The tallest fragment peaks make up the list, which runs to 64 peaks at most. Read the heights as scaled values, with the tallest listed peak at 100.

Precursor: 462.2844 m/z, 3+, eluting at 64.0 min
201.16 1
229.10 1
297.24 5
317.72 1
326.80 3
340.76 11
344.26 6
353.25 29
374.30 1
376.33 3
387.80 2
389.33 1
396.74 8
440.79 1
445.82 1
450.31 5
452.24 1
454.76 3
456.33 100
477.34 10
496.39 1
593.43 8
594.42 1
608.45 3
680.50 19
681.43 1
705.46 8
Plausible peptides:
#1 [+229.1629]-LLHSPMTK[+229.1629]: 99%
PTMs: a TMT 6/10/11-plex tag on the N-terminus and a TMT 6/10/11-plex tag on K8 | Calculated monoisotopic mass: 1383.8314 Da | Cleavages seen: 6 of 7 | Protein: Guanine nucleotide-binding protein-like 3-like protein (GNL3L, Q9NVN8) | Organism: Homo sapiens | Precursor neutral mass: 1383.831 Da
Marked peaks: 297.24 b3^2; 340.76 b4^2; 344.26 y4-H2O^2; 353.25 y4^2; 376.33 y1; 396.74 y5^2; 454.76 b6^2; 456.33 b2; 477.34 y2; 593.43 b3; 594.42 b3+i; 608.45 y3; 680.50 b4; 681.43 b4+i; 705.46 y4

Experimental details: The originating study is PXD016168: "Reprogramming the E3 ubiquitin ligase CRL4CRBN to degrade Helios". Sample source (organism): Homo sapiens. Proteins were proteolysed with trypsin. The instrument in this experiment was Orbitrap Fusion Lumos; ions were fragmented by CID. Fragment m/z values are accurate only to about 0.5.